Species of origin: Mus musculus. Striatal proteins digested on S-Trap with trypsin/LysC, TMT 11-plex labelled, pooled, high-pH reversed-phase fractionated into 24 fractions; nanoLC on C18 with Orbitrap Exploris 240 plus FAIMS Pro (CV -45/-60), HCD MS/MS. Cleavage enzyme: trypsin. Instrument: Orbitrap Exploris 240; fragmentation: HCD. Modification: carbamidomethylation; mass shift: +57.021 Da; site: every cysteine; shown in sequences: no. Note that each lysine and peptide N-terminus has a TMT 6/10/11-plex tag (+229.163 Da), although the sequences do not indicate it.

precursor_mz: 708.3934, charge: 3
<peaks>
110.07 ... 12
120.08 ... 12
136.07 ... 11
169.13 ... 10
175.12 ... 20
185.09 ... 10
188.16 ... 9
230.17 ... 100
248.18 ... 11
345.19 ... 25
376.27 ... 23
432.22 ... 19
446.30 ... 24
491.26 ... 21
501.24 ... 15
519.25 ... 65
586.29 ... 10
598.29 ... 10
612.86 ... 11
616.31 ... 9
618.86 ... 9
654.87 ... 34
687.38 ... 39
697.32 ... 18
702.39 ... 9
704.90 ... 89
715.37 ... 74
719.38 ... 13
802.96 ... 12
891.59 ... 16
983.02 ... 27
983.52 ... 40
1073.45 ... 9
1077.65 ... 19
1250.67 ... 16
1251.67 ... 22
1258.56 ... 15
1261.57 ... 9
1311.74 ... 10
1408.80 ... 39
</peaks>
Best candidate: DSSPVPSFGEGTKK
Probability correct: 0.99
Modified residues: only the fixed ones; Calculated mass: 2122.1879 Da; Mass error: -13.9 ppm; Intensity explained: 69%; Measured neutral mass: 2122.158 Da; Order not shown by the fragments: G9-E10, G11-K13
Interpreted peaks: y1 = 376.27, y4 = 891.59, y4++ = 446.30, y6 = 1077.65, y7++ = 612.86, y8 = 1311.74, y9 = 1408.80, y9++ = 704.90, y11++ = 802.96, b1 = 345.19, b2 = 432.22, b3 = 519.25, b4 = 616.31, b5 = 715.37, b3-H2O = 501.24, b4-H2O = 598.29, a3 = 491.26, a5 = 687.38, parent-H2O+++ = 702.39, SP internal = 185.09, immonium F = 120.08, intact tag = 230.17